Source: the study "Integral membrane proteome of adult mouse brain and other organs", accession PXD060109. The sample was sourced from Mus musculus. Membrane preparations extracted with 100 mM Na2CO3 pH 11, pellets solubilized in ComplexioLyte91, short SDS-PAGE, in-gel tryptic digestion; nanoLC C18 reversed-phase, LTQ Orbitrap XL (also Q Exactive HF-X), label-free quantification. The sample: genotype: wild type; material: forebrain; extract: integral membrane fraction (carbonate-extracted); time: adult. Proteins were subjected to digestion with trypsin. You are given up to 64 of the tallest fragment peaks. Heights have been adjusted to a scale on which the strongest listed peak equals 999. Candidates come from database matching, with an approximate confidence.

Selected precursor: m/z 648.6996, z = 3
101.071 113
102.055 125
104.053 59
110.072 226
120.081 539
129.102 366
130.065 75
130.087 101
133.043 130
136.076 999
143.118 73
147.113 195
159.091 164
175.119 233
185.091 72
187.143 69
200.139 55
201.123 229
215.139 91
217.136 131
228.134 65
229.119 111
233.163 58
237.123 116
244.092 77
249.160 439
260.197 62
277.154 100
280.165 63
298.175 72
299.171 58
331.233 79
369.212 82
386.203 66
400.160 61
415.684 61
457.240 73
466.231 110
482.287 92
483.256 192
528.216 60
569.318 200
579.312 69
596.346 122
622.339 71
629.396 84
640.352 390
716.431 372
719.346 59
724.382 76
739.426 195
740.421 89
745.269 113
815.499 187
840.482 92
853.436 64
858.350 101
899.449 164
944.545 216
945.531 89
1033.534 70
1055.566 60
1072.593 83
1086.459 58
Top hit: LYPSLANIQEVSANIAIK (very high)
Modifications: none
Precursor error: +2.2 ppm
Intensity explained: 45%
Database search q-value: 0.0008
Protein: NAD-dependent malic enzyme, mitochondrial (Me2, Q99KE1)
Position in protein: 512-529
Taxon: Mus musculus
Order not fixed by the main ion series: L1-Y2, P3-I8, A13-I15
Peaks accounted for:
- 147.113: y1
- 260.197: y2
- 331.233: y3
- 629.396: y6
- 716.431: y7
- 815.499: y8
- 944.545: y9
- 1072.593: y10
- 277.154: b2
- 129.102: y1-H2O
- 130.087: y1-NH3
- 1055.566: y10-NH3
- 249.160: a2
- 280.165: internal PSL-H2O
- 298.175: internal PSL
- 299.171: internal LAN
- 369.212: internal PSLA
- 386.203: internal SLAN
- 483.256: internal PSLAN
- 101.071: imm Q
- 102.055: imm E
- 136.076: imm Y